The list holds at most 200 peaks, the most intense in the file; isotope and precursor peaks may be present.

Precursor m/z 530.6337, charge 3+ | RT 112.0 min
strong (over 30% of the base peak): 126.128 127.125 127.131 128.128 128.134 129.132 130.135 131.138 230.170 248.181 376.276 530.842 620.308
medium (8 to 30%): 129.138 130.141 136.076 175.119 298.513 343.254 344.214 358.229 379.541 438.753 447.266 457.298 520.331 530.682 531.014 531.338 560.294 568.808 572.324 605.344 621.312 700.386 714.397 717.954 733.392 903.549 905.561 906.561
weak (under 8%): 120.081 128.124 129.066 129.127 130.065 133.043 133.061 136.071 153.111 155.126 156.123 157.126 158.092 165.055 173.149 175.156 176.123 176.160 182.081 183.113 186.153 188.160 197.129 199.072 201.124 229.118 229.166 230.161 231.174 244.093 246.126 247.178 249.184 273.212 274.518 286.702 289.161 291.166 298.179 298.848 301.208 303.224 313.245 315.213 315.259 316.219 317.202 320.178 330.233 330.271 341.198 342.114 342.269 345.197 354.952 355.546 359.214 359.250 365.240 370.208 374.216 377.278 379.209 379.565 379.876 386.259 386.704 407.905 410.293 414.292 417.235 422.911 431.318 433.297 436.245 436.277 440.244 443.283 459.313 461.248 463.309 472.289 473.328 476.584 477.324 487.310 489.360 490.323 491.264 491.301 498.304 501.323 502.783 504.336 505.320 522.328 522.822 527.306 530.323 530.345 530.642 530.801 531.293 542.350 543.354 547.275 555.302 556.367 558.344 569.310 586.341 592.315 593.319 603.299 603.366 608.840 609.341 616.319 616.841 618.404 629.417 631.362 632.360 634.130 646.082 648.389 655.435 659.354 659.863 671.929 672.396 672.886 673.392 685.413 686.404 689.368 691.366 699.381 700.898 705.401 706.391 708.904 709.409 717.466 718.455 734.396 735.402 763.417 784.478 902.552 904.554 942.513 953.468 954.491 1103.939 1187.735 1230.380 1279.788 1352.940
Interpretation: (+229.16)-INEQIDQGSK(+229.16)
Match confidence: firm, 99%
Modifications: a TMT 6/10/11-plex tag on the N-terminus and a TMT 6/10/11-plex tag on K10
Molecular formula: C62[13C]8H118N16[15N]2O23
Monoisotopic mass: 1588.8826 Da
Precursor mass error: -2.1 ppm
Bonds covered: 9 of 9
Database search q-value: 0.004
Protein's organism: Homo sapiens
Precursor neutral mass: 1588.879 Da
Order taken from the database: none
Marked peaks:
| m/z | ion |
|---|---|
| 376.276 | y1 |
| 463.309 | y2 |
| 520.331 | y3 |
| 648.389 | y4 |
| 763.417 | y5 |
| 438.753 | y6^2 |
| 502.783 | y7^2 |
| 343.254 | b1 |
| 457.298 | b2 |
| 586.341 | b3 |
| 714.397 | b4 |
| 942.513 | b6 |
| 359.250 | y1-NH3 |
| 631.362 | y4-NH3 |
| 315.259 | a1 |
| 558.344 | a3 |
| 686.404 | a4 |
| 230.170 | tag ion |
| 126.128 | reporter ion |
| 127.125 | reporter ion |
| 127.131 | reporter ion |
| 128.124 | reporter ion |
| 128.128 | reporter ion |
| 128.134 | reporter ion |
| 129.127 | reporter ion |
| 129.132 | reporter ion |
| 129.138 | reporter ion |
| 130.135 | reporter ion |
| 130.141 | reporter ion |
| 131.138 | reporter ion |
| 231.174 | tag ion 13C |
| 377.278 | y1 13C |
| 632.360 | y4-NH3 13C |

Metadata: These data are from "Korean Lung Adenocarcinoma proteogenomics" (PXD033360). Sample source (organism): Homo sapiens. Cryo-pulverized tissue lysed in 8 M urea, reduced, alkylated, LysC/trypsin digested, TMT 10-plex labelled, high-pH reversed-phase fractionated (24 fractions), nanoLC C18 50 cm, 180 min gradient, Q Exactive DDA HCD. Conditions of this sample: material: lung tissue; clinical group: never-smoker lung adenocarcinoma without EGFR or ALK alteration; extract: tryptic peptides, high-pH reversed-phase fraction, global proteome; fraction: 7. Protease for the digest: trypsin. Recorded with HCD fragmentation (instrument: Q Exactive).